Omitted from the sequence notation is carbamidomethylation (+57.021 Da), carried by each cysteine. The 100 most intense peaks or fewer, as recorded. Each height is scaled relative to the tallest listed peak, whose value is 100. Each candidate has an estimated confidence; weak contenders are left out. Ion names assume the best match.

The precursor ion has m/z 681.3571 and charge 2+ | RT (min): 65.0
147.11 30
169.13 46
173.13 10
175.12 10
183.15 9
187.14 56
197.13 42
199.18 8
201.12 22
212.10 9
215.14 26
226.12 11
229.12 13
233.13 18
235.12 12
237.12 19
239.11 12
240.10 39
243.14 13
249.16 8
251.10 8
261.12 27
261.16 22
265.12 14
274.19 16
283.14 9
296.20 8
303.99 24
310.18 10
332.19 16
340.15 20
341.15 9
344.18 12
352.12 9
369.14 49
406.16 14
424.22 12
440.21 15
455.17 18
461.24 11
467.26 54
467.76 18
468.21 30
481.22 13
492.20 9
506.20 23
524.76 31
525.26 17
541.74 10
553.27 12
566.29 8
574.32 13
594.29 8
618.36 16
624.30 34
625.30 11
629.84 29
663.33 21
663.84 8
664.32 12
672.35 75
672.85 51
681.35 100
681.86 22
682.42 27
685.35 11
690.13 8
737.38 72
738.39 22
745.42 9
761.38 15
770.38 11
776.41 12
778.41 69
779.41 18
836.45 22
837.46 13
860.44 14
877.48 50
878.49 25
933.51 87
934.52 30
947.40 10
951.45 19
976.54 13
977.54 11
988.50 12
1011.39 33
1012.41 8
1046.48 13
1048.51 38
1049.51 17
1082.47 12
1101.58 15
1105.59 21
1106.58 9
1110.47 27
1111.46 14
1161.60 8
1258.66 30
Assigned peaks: y1 147.11, b2-H2O 239.11, b2-NH3 240.10, y2 261.16, y3 332.19, b3-NH3 369.14, y4 461.24, b4-NH3 468.21, b5-H2O 566.29, y5 574.32, b6-NH3 624.30, b6-NH3 13C 625.30, precursor-H2O++ 672.35, precursor-H2O++ 13C 672.85, y7-NH3 761.38, b7-H2O 770.38, y7 778.41, y7 13C 779.41, y8 877.48, y8 13C 878.49, y10 1105.59
Candidates:
1) QQEVVGFLEANK - confident, 99%
Mods: none | Molecular formula: C60H96N16O20 | Monoisotopic mass: 1360.6987 Da | Error: +0.7 ppm | Explained intensity: 28% | Bonds covered: 8 of 11 | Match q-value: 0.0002 | From protein: SH3 domain binding glutamate rich protein (SH3BGR, A0AAA9TVI1) | Protein positions: 93-104 | Protein's organism: Bos taurus | Observed mass: 1360.700 Da | Residues the ladder does not order: E3-V4, G6-F7

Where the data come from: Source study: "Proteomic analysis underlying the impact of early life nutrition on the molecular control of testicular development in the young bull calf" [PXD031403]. This sample is of Bos taurus origin. Sample details: material: testes parenchyma. The sample was digested using trypsin. Instrument used: Q Exactive. Fragmentation used: HCD.